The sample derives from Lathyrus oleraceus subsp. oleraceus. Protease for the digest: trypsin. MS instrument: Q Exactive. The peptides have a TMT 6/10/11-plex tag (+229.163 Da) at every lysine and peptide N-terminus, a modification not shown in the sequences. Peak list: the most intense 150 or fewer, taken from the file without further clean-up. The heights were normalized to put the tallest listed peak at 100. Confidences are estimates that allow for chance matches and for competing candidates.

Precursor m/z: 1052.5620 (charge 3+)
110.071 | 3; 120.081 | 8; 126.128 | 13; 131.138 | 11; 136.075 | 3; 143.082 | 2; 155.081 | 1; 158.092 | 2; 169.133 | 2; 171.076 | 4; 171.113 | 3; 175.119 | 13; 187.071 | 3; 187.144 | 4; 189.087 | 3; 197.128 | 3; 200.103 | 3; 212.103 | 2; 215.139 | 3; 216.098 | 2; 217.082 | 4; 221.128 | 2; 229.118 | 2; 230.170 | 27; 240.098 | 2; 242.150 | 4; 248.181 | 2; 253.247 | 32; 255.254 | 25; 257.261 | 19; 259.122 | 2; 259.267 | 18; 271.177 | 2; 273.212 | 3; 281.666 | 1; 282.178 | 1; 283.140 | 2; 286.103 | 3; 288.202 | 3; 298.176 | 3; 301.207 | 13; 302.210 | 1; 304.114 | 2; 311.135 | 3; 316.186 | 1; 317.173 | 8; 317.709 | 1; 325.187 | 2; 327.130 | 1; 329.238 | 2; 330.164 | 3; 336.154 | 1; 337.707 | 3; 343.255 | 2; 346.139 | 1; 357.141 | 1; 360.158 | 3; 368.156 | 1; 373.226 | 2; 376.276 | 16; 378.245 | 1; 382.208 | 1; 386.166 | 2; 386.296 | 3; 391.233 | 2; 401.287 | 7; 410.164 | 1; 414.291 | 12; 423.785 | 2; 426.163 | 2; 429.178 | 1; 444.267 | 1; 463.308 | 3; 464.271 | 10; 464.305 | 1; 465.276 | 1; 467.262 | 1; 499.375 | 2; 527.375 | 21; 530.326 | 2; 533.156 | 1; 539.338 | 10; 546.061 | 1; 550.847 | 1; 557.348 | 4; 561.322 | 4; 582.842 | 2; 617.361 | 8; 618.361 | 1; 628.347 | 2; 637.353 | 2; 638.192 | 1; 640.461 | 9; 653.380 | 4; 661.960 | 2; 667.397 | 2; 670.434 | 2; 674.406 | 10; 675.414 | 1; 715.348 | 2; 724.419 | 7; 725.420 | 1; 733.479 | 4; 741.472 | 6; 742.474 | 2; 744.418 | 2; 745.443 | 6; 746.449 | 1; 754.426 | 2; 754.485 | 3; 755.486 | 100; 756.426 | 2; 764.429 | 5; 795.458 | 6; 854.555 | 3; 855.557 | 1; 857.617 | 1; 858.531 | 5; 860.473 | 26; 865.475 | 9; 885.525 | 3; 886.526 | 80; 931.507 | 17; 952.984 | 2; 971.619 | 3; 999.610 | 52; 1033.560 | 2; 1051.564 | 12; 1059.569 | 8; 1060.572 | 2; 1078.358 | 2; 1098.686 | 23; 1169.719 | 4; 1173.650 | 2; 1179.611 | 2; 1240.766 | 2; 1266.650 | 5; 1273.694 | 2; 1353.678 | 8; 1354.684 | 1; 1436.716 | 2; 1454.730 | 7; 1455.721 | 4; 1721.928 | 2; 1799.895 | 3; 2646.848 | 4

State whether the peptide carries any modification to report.
No modifications to list.

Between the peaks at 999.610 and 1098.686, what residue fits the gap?
Between the peaks lies a gap of 99.076, matching valine (V), for which the residue mass is 99.068.

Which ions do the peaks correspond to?
b5 755.49, b6 886.53, b7 999.61, cleaved tag 230.17, b8 1098.69, b3 527.38, b1 301.21, reporter 126.13, y1 175.12, b2 414.29, reporter 131.14, b4 640.46, y7 865.48, y11 1353.68, imm(F) 120.08, y5 617.36, y12 1454.73, y3 401.29, y10 1266.65, y6 764.43, a6 858.53, TS-H2O internal 171.08, b9 1169.72, DT internal 217.08, y12 isotope 1455.72, VAA internal 242.15, SDT-H2O internal 286.10, LDM internal 360.16, a1 273.21, y2 288.20, a7 971.62, VA internal 171.11, a2 386.30, SEL internal 330.16, TS internal 189.09, y12-H2O 1436.72, y9 1179.61, y1-NH3 158.09, SQ internal 216.10, y2-NH3 271.18, y4 530.33, SDT internal 304.11, LD internal 229.12, AA internal 143.08, a3 499.38, TFS internal 336.15, y11 isotope 1354.68, y5 isotope 618.36, b1 isotope 302.21

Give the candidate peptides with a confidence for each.
  AILLDMIVAASDTSATSSQWTFSELLR, probability 0.99

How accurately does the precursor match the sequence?
Theoretical m/z = 1052.5547, thus error = +6.9 ppm.

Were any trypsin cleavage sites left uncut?
No missed sites.

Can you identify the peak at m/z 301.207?
m/z 301.207 is due to b1, that is, the first residue (A), charge 1+.

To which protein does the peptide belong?
Cytochrome P450 (KIW84_021855, A0A9D4Y8Y3, Pisum sativum), residues 310 to 336.